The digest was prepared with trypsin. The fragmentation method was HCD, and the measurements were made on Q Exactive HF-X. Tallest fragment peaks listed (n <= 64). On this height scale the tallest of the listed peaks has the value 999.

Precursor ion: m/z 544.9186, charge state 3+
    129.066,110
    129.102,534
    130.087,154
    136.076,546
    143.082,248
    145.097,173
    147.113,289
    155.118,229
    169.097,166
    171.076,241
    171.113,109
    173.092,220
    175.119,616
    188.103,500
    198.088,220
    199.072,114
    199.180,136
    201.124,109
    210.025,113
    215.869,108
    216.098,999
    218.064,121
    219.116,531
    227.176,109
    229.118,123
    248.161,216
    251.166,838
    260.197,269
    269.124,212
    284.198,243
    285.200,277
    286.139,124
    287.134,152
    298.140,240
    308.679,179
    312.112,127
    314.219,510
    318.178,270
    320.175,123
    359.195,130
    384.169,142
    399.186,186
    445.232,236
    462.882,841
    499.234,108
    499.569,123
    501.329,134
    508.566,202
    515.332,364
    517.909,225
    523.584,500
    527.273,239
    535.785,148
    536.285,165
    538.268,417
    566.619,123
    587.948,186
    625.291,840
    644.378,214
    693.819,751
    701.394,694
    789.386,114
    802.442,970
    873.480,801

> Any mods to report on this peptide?
Yes (oxidation on M1 and propionamide on C4).

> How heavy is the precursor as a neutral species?
The neutral mass is 1631.734 Da, from (m/z − 1.00728) × 3.

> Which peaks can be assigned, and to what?
175.119 [y(1)], 219.116 [a(2)], 251.166 [y(4)++], 286.139 [internal DGL], 308.679 [y(5)++], 384.169 [b(3)], 445.232 [y(8)++], 462.882 [y(11)+++], 501.329 [y(4)], 523.584 [prec-CH4SO+++], 538.268 [y(9)++], 625.291 [y(10)++], 693.819 [y(11)++]

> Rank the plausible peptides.
M[Oxidation]VHC[Propionamide]WGSEDGLRR, highly likely, 90%